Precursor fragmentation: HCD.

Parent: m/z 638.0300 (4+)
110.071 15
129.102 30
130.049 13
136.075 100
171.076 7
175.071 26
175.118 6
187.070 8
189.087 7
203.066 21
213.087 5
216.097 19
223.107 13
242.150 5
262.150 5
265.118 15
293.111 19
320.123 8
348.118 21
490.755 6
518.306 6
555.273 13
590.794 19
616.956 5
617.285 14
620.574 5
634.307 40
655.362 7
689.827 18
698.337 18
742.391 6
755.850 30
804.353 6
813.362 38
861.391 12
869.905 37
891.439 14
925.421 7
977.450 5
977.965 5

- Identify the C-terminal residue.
  Arginine (R).

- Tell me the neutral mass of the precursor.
  First m/z − 1.00728, then × 4: 2548.091 Da.

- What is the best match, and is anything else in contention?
  DSYETSQLDDQSAETHSHKQSR
ID confidence: good, 90%

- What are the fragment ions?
  110.071 is imm H, 136.075 is imm Y, 171.076 is internal-TS-H2O, 175.071 is a2, 175.118 is y1, 189.087 is internal-TS, 203.066 is b2, 216.097 is internal-SQ, 242.150 is internal-QL, 262.150 is y2, 265.118 is internal-YE-CO, 293.111 is internal-YE, 348.118 is b3-H2O, 490.755 is y8++, 518.306 is y4, 555.273 is y9++, 590.794 is y10++, 634.307 is y11++, 655.362 is y5, 689.827 is y12-NH3++, 698.337 is y12++, 742.391 is y6, 755.850 is y13++, 804.353 is y14-H2O++, 813.362 is y14++, 861.391 is y15-NH3++, 869.905 is y15++, 925.421 is y16-NH3++, 977.450 is y17++

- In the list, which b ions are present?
  b2.

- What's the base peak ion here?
  m/z: 136.075 | Ion: imm Y | Description: the immonium ion of tyrosine

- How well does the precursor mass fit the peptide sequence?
  The m/z calculates to 638.0338, so the error is -6.0 ppm.

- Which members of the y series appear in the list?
  y1, y2, y4, y5, y6, y8, y9, y10, y11, y12, y13, y14, y15 and y17.